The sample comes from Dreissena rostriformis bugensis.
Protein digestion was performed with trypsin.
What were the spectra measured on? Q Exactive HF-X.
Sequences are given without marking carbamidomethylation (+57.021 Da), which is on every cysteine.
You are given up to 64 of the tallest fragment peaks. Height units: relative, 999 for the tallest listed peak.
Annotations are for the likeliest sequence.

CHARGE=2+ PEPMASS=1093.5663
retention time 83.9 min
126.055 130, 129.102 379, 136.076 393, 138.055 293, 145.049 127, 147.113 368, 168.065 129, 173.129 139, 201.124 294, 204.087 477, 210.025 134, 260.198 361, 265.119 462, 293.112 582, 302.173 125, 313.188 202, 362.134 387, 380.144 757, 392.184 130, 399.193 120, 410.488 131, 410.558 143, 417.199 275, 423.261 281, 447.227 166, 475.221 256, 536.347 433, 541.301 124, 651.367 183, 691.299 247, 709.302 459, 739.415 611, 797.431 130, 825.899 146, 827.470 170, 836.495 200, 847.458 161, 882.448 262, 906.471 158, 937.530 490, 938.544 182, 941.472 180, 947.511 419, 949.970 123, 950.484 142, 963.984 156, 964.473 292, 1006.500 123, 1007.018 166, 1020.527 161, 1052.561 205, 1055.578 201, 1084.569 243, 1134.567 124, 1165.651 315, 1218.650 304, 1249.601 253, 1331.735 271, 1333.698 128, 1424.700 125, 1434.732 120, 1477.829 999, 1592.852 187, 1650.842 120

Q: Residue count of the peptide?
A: Residues: 19.

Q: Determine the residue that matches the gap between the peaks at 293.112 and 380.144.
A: It works out to 87.032, which fits serine (S) (residue mass 87.032).

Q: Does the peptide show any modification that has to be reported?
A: Modifications to report: none.

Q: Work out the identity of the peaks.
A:
* 147.113 = y(1)
* 260.198 = y(2)
* 423.261 = y(3)
* 536.347 = y(4)
* 651.367 = y(5)
* 836.495 = y(7)
* 937.530 = y(8)
* 1052.561 = y(9)
* 1165.651 = y(10)
* 1477.829 = y(13)
* 739.415 = y(13) 2+
* 1592.852 = y(14)
* 847.458 = y(15) 2+
* 947.511 = y(17) 2+
* 293.112 = b(2)
* 380.144 = b(3)
* 709.302 = b(6)
* 1134.567 = b(10)
* 1249.601 = b(11)
* 825.899 = b(15) 2+
* 882.448 = b(16) 2+
* 963.984 = b(17) 2+
* 1020.527 = b(18) 2+
* 129.102 = y(1)-H2O
* 362.134 = b(3)-H2O
* 475.221 = b(4)-H2O
* 691.299 = b(6)-H2O
* 265.119 = a(2)
* 1084.569 = precursor-H2O 2+
* 173.129 = internal-SL-CO
* 201.124 = internal-SL
* 302.173 = internal-SLT
* 313.188 = internal-PSK
* 392.184 = internal-DLY
* 417.199 = internal-SLTD
* 541.301 = internal-PSKLD
* 136.076 = immonium Y

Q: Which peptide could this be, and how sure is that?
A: YESLTDPSKLDTGKDLYIK
Reliability: 0.99
Other contenders: none

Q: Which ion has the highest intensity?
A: mz=1477.829; ion=y(13); description=the last 13 residues (PSKLDTGKDLYIK), charge 1+

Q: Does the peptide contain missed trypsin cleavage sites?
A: Missed cleavages: 2; C-terminal to K9 and K14.

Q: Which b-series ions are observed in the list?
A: b2, b3, b6, b10, b11, b15, b16, b17 and b18.